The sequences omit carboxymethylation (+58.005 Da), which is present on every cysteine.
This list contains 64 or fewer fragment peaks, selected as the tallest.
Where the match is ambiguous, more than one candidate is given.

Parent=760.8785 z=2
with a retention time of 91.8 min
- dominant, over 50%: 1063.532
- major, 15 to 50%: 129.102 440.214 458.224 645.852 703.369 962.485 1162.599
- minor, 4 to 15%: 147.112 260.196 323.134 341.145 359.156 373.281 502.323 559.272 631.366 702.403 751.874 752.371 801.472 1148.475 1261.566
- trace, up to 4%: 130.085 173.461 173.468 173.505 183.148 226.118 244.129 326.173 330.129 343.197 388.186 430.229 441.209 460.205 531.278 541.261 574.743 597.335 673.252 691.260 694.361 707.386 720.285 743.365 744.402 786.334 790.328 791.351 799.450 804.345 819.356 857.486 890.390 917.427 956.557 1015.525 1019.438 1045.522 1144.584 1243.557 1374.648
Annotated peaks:
  147.112 y1 +K
  260.196 y2 +L
  373.281 y3 +L
  502.323 y4 +E
  631.366 y5 +E
  702.403 y6 +A
  801.472 y7 +V
  962.485 y8 +C
  1063.532 y9 +T
  1162.599 y10 +V
  645.852 y11(2+) +K
  703.369 y12(2+) +D
  359.156 b3 +DDK
  458.224 b4 +V
  559.272 b5 +T
  720.285 b6 +C
  819.356 b7 +V
  890.390 b8 +A
  1019.438 b9 +E
  1148.475 b10 +E
  574.743 b10(2+)
  1261.566 b11 +L
  1374.648 b12 +L
  129.102 y1-18
  130.085 y1-17
  1045.522 y9-18
  1144.584 y10-18
  694.361 y12-18(2+)
  341.145 b3-18
  440.214 b4-18
  541.261 b5-18
  1243.557 b11-18
  430.229 a4
  531.278 a5
  751.874 precursor-18(2+)
  752.371 precursor-17(2+)
  244.129 int(DK)
  330.129 int(AEE)
  343.197 int(DKV)
Best match: DDKVTCVAEELLK
Confidence in the match: firm, 99%
Mods: only the fixed ones | Explained intensity: 88% | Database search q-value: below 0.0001 | Observed mass: 1519.742 Da | Residues the ladder does not order: none

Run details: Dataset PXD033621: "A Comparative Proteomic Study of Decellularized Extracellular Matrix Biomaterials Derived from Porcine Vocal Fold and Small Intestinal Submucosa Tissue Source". The sample was taken from Sus scrofa. Sample conditions: material: vocal fold; treatment: native (not decellularized). The peptides result from digestion with trypsin. Spectra were acquired on Orbitrap Fusion.